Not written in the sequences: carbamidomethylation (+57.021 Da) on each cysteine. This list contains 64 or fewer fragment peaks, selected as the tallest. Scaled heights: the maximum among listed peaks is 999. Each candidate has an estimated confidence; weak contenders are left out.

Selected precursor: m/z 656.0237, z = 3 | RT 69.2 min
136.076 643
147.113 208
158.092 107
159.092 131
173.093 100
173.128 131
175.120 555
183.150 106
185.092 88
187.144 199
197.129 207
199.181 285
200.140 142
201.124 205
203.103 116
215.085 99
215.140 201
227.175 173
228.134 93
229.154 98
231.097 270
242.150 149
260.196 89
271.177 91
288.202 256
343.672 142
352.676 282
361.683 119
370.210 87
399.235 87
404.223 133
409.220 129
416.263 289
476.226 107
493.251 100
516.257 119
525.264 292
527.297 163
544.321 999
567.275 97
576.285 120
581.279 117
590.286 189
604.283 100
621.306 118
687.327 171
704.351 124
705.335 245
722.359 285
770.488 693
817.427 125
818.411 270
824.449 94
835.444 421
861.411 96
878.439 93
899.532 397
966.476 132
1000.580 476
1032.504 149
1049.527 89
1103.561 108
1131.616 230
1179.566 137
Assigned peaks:
| m/z | ion |
|---|---|
| 175.120 | y1 +R |
| 288.202 | y2 +L |
| 416.263 | y3 +Q |
| 544.321 | y4 +Q |
| 770.488 | y6 +LL |
| 899.532 | y7 +E |
| 1000.580 | y8 +T |
| 1131.616 | y9 +M |
| 242.150 | b2 +QL |
| 493.251 | b4 +NH |
| 621.306 | b5 +Q |
| 722.359 | b6 +T |
| 361.683 | b6(2+) |
| 835.444 | b7 +L |
| 966.476 | b8 +M |
| 158.092 | y1-17 |
| 271.177 | y2-17 |
| 399.235 | y3-17 |
| 527.297 | y4-17 |
| 476.226 | b4-17 |
| 604.283 | b5-17 |
| 704.351 | b6-18 |
| 705.335 | b6-17 |
| 352.676 | b6-18(2+) |
| 817.427 | b7-18 |
| 818.411 | b7-17 |
| 409.220 | b7-18(2+) |
| 1049.527 | b9-18 |
| 525.264 | b9-18(2+) |
| 187.144 | TL-28 internal |
| 197.129 | TL-18 internal |
| 199.181 | LL-28 internal |
| 200.140 | LN-28 internal |
| 203.103 | TE-28 internal |
| 215.140 | TL internal |
| 227.175 | LL internal |
| 228.134 | LN internal |
| 231.097 | TE internal |
| 370.210 | LQQ internal |
Best match: QLNHQTLMTELLQQLR
Match confidence: 0.99
Modifications: none | Formula: C84H144N26O26S | Theoretical neutral mass: 1965.0466 Da | Mass error: +1.4 ppm | Matched intensity: 72% | Bonds covered: 12 of 15 | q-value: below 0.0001 | Precursor neutral mass: 1965.049 Da

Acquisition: Proteins were cut into peptides with trypsin. The fragmentation method was HCD.